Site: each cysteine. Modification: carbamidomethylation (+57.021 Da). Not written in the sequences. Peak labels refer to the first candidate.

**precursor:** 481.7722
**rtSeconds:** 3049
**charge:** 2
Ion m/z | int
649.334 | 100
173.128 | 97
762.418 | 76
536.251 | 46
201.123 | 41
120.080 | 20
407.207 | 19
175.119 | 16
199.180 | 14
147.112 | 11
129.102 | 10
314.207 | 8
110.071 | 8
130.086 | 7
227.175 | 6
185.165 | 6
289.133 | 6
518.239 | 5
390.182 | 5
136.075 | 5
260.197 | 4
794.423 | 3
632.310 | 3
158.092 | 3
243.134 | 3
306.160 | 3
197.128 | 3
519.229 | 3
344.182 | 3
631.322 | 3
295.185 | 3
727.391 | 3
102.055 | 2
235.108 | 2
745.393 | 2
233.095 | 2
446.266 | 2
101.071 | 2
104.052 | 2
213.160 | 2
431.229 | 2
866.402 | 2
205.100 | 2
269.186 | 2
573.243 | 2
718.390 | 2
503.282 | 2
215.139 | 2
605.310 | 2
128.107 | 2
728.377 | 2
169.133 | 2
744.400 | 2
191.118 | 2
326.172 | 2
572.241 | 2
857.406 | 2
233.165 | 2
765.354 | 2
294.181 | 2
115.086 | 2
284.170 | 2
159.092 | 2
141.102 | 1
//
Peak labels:
| m/z | ion |
|---|---|
| 175.12 | y(1) +R |
| 306.16 | y(2) +M |
| 407.21 | y(3) +T |
| 536.25 | y(4) +E |
| 649.33 | y(5) +L |
| 762.42 | y(6) +I |
| 201.12 | b(2) +SL |
| 314.21 | b(3) +I |
| 158.09 | y(1)-NH3 |
| 289.13 | y(2)-NH3 |
| 390.18 | y(3)-NH3 |
| 518.24 | y(4)-H2O |
| 631.32 | y(5)-H2O |
| 632.31 | y(5)-NH3 |
| 745.39 | y(6)-NH3 |
| 173.13 | a(2) |
| 199.18 | int. LI-CO |
| 205.10 | int. TM-CO |
| 215.14 | int. LE-CO |
| 227.18 | int. LI |
| 233.10 | int. TM |
| 243.13 | int. LE |
| 326.17 | int. LET-H2O |
| 344.18 | int. LET |
| 102.06 | imm E |
| 104.05 | imm M |
Candidate sequences:
  SLILETMR - near certain
PTMs: none
Calculated monoisotopic mass: 961.5267 Da
Bond coverage: 6 of 7
Species: Zalophus californianus

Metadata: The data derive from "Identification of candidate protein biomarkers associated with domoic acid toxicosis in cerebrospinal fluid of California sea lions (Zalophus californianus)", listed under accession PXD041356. The specimen is from Zalophus californianus. Conditions of this sample: material: cerebrospinal fluid; setting: stranded animals in rehabilitation, collected post-mortem. Digestion protease: trypsin. The mass spectrometer was Orbitrap Fusion Lumos.